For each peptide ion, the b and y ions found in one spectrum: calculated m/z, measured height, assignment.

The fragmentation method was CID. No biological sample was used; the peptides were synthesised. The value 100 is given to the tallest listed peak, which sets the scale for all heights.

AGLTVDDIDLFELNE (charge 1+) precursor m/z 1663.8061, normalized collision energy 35
1289.626 <100> [b12]
1402.710 <97> [b13]
1516.753 <79> [b14]
1160.583 <64> [b11]
1013.515 <52> [b10]
900.431 <49> [b9]
785.404 <20> [b8]
992.494 <10> [y8]
672.320 <9> [b7]
879.409 <8> [y7]
764.383 <7> [y6]
1222.547 <7> [y10]
1107.520 <5> [y9]
1422.663 <5> [y12]
1321.616 <5> [y11]
557.293 <5> [b6]
1592.769 <4> [y14]
651.298 <4> [y5]
1535.748 <4> [y13]
504.230 <1> [y4]

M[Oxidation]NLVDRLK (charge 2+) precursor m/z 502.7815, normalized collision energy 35
630.393 <100> [y5]
416.298 <90> [y3]
375.170 <70> [b3]
531.325 <55> [y4]
262.086 <54> [b2]
743.477 <41> [y6]
858.450 <40> [b7]
589.265 <33> [b5]
474.238 <22> [b4]
429.264 <18> [y7^2]
429.729 <18> [b7^2]
745.366 <14> [b6]
857.520 <9> [y7]
260.197 <7> [y2]
372.242 <6> [y6^2]
373.187 <5> [b6^2]
147.113 <3> [y1]
266.166 <2> [y4^2]

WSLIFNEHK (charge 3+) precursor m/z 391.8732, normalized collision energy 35
494.267 <100> [y8^2]
337.666 <36> [y5^2]
450.751 <35> [y7^2]
514.253 <16> [b8^2]
527.257 <12> [y4]
394.208 <10> [y6^2]
674.326 <8> [y5]
274.119 <4> [b2]
147.113 <4> [y1]
500.287 <4> [b4]
264.132 <3> [y4^2]
413.214 <3> [y3]
284.172 <2> [y2]
787.410 <2> [y6]
207.111 <1> [y3^2]
647.355 <1> [b5]
890.441 <1> [b7]
761.398 <1> [b6]

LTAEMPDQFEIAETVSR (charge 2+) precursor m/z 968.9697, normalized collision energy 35
1391.680 <100> [y12]
662.347 <14> [y6]
1522.721 <12> [y13]
761.864 <11> [y13^2]
546.259 <10> [b5]
696.344 <8> [y12^2]
1051.542 <8> [y9]
1275.593 <7> [b11]
904.473 <7> [y8]
775.431 <7> [y7]
861.904 <6> [y15^2]
462.267 <5> [y4]
591.310 <4> [y5]
1294.627 <4> [y11]
1475.672 <4> [b13]
1162.509 <4> [b10]
886.398 <4> [b8]
1179.600 <4> [y10]
415.219 <3> [b4]
1033.466 <2> [b9]
912.428 <2> [y16^2]
826.385 <2> [y14^2]
758.339 <2> [b7]
1346.630 <1> [b12]
1675.788 <1> [b15]
1762.820 <1> [b16]
1576.720 <1> [b14]
643.312 <1> [b6]
1722.800 <1> [y15]
361.219 <1> [y3]
647.817 <1> [y11^2]
590.304 <1> [y10^2]
526.275 <1> [y9^2]
286.176 <1> [b3]

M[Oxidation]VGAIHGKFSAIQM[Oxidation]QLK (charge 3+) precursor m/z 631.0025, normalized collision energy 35
822.948 <100> [y15^2]
702.377 <44> [y12^2]
663.349 <36> [y5]
614.829 <29> [b12^2]
758.919 <28> [y13^2]
872.482 <28> [y16^2]
872.947 <28> [b16^2]
776.433 <24> [y6]
794.437 <18> [y14^2]
558.287 <18> [b11^2]
535.291 <15> [y4]
847.471 <14> [y7]
522.768 <14> [b10^2]
247.111 <12> [b2]
934.503 <11> [y8]
488.254 <10> [b5]
625.313 <9> [b6]
375.170 <9> [b4]
424.239 <8> [y7^2]
1081.571 <8> [y9]
304.133 <8> [b3]
810.429 <8> [b8]
479.252 <7> [b9^2]
541.289 <6> [y9^2]
816.405 <6> [b15^2]
388.255 <6> [y3]
752.376 <5> [b14^2]
1044.530 <4> [b10]
682.334 <3> [b7]
1115.567 <3> [b11]
957.497 <3> [b9]
1266.688 <2> [y11]
260.197 <2> [y2]
332.178 <1> [y5^2]
313.160 <1> [b6^2]
1228.651 <1> [b12]
1209.666 <1> [y10]
268.149 <1> [y4^2]
1403.746 <1> [y12]
1503.745 <1> [b14]

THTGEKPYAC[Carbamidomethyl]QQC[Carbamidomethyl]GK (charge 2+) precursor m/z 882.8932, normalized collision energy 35
1111.466 <100> [y9]
763.840 <66> [y13^2]
1239.561 <28> [y10]
1425.625 <25> [y12]
526.226 <22> [b5]
985.474 <19> [b9]
780.313 <18> [y6]
781.330 <18> [b13^2]
851.350 <17> [y7]
654.321 <17> [b6]
1526.673 <15> [y13]
1401.622 <11> [b12]
1273.563 <10> [b11]
713.316 <10> [y12^2]
340.162 <8> [b3]
1145.504 <8> [b10]
620.282 <8> [y5]
620.284 <8> [y10^2]
914.437 <7> [b8]
492.223 <5> [y4]
397.183 <4> [b4]
364.165 <4> [y3]
751.373 <4> [b7]
1368.604 <3> [y11]
684.805 <3> [y11^2]
1561.652 <2> [b13]
637.285 <1> [b11^2]
573.256 <1> [b10^2]
1014.413 <1> [y8]

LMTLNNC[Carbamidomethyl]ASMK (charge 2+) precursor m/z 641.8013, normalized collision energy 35
937.423 <100> [y8]
519.739 <70> [y9^2]
1038.471 <66> [y9]
824.339 <62> [y7]
710.296 <23> [y6]
596.253 <19> [y5]
365.185 <19> [y3]
459.264 <18> [b4]
585.259 <18> [y10^2]
346.180 <16> [b3]
245.132 <13> [b2]
918.417 <13> [b8]
573.307 <9> [b5]
1136.490 <7> [b10]
436.222 <7> [y4]
278.153 <5> [y2]
412.673 <3> [y7^2]
1005.449 <3> [b9]
847.380 <2> [b7]
687.349 <2> [b6]
1169.511 <1> [y10]

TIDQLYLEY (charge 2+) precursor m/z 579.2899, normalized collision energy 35
424.208 <100> [y3]
976.499 <20> [b8]
182.081 <18> [y1]
943.441 <13> [y7]
828.414 <8> [y6]
847.456 <6> [b7]
215.139 <4> [b2]
311.124 <4> [y2]
330.166 <3> [b3]
700.355 <2> [y5]
734.372 <1> [b6]
587.271 <1> [y4]
1056.525 <1> [y8]

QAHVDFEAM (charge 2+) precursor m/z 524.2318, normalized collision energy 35
449.706 <100> [b8^2]
898.405 <92> [b8]
827.368 <59> [b7]
221.095 <29> [y2]
436.230 <22> [b4]
698.326 <10> [b6]
414.188 <10> [b7^2]
497.206 <10> [y4]
150.058 <9> [y1]
349.666 <6> [b6^2]
350.138 <6> [y3]
551.257 <4> [b5]
460.203 <3> [y8^2]
612.233 <3> [y5]
337.162 <2> [b3]
200.103 <1> [b2]
711.302 <1> [y6]
848.361 <1> [y7]
276.132 <1> [b5^2]
424.684 <1> [y7^2]
919.398 <1> [y8]

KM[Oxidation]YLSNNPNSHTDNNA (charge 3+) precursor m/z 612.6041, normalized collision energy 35
583.269 <100> [b10^2]
816.857 <23> [b14^2]
867.403 <12> [b7]
434.205 <10> [b7^2]
759.836 <8> [b13^2]
542.226 <8> [y10^2]
485.205 <7> [y9^2]
552.285 <4> [b4]
753.360 <4> [b6]
539.753 <3> [b9^2]
969.402 <3> [y9]
671.274 <3> [y6]
854.355 <2> [y15^2]
702.322 <2> [b12^2]
534.215 <2> [y5]
639.317 <2> [b5]
758.306 <1> [y7]
642.764 <1> [y12^2]
651.798 <1> [b11^2]
599.248 <1> [y11^2]
780.837 <1> [y14^2]
482.731 <1> [b8^2]
872.349 <1> [y8]
439.201 <1> [b3]
204.098 <1> [y2]
318.141 <1> [y3]
1083.445 <1> [y10]
276.138 <1> [b2]
699.306 <1> [y13^2]
320.162 <1> [b5^2]
336.141 <1> [y6^2]
1078.499 <1> [b9]
964.456 <1> [b8]
1165.531 <1> [b10]
220.104 <1> [b3^2]
1197.488 <1> [y11]

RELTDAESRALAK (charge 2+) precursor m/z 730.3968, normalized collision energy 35
615.310 <100> [b5]
845.484 <80> [y8]
645.404 <56> [y6]
815.389 <46> [b7]
657.344 <40> [b12^2]
686.347 <26> [b6]
529.765 <24> [b9^2]
621.826 <22> [b11^2]
565.283 <8> [b10^2]
500.283 <7> [b4]
558.372 <6> [y5]
1303.685 <5> [y12]
652.346 <5> [y12^2]
402.271 <5> [y4]
286.151 <5> [b2]
1174.643 <4> [y11]
902.421 <4> [b8]
960.511 <4> [y9]
1058.522 <3> [b9]
774.447 <3> [y7]
1061.559 <3> [y10]
531.283 <3> [y10^2]
331.234 <2> [y3]
399.235 <2> [b3]
451.714 <2> [b8^2]
1313.681 <2> [b12]
323.206 <1> [y6^2]
408.198 <1> [b7^2]
423.246 <1> [y8^2]
218.150 <1> [y2]